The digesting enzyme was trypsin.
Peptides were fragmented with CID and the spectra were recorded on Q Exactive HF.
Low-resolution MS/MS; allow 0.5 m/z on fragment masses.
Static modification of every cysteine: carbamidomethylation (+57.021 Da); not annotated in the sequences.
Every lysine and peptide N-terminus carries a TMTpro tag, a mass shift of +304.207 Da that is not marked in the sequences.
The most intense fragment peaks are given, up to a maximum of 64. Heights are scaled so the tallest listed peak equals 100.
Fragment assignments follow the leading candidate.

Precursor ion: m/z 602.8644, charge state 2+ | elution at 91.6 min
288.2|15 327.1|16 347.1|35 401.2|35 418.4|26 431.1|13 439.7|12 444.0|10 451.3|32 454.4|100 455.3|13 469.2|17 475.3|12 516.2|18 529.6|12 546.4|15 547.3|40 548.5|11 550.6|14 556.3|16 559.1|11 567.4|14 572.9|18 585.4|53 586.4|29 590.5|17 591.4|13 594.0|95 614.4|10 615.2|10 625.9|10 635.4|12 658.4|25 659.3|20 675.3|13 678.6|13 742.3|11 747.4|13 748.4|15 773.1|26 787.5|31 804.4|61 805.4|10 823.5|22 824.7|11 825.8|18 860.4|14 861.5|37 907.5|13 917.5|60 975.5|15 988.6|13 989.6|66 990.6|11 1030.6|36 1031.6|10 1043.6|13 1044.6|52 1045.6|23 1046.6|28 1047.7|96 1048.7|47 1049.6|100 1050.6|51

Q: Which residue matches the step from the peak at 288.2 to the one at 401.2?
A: Taking the difference yields 113.0, in agreement with leucine or isoleucine (L/I), residue mass 113.1.

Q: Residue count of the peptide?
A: Length: 7 residues.

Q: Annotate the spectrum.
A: 288.2: y2 +LR; 401.2: y3 +L; 787.5: y6 +EQE; 418.4: b1 +L; 547.3: b2 +E; 675.3: b3 +Q; 804.4: b4 +E; 917.5: b5 +L; 1030.6: b6 +L; 658.4: y5 or b3-NH3; 594.0: prec-H2O²⁺; 548.5: b2 13C; 805.4: b4 13C; 1031.6: b6 13C

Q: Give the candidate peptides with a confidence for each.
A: LEQELLR - 90%